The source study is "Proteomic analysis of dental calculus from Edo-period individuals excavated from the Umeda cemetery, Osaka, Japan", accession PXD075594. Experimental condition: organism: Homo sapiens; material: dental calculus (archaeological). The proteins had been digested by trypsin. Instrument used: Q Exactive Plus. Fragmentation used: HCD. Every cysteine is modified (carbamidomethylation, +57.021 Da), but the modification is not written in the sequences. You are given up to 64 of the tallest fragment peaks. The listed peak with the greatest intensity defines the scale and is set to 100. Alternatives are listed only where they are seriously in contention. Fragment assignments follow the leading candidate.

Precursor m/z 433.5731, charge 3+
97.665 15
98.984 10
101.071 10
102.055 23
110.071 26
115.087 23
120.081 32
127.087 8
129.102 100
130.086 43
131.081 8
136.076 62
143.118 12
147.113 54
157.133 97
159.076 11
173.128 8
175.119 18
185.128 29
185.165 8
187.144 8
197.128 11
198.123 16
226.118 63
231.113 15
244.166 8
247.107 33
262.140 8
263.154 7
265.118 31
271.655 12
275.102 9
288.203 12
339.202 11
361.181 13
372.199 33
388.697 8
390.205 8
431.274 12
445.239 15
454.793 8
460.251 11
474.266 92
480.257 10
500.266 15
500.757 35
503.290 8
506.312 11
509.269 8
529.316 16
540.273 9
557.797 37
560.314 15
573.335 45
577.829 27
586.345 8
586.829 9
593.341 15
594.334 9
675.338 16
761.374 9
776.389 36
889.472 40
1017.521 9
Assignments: y1 = 147.113 | y3 = 431.274 | y4 = 560.314 | y5 = 675.338 | y6 = 776.389 | y6++ = 388.697 | y7 = 889.472 | y7++ = 445.239 | y8 = 1017.521 | y8++ = 509.269 | y9++ = 557.797 | y9+++ = 372.199 | b2 = 185.128 | y1-H2O = 129.102 | y1-NH3 = 130.086 | y4-H2O++ = 271.655 | y8-H2O++ = 500.266 | y8-NH3++ = 500.757 | a2 = 157.133 | int(LPQ) = 339.202 | imm. Q = 101.071 | imm. E = 102.055
Hits:
1. ALPQLTDEQRK, confident
Formula: C55H95N17O19; Precursor error: -1.2 ppm; Share of listed intensity explained: 46%; Cleavages seen: 8 of 10; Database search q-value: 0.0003; Precursor neutral mass: 1297.697 Da; Order not shown by the fragments: A1-L2, Q9-R10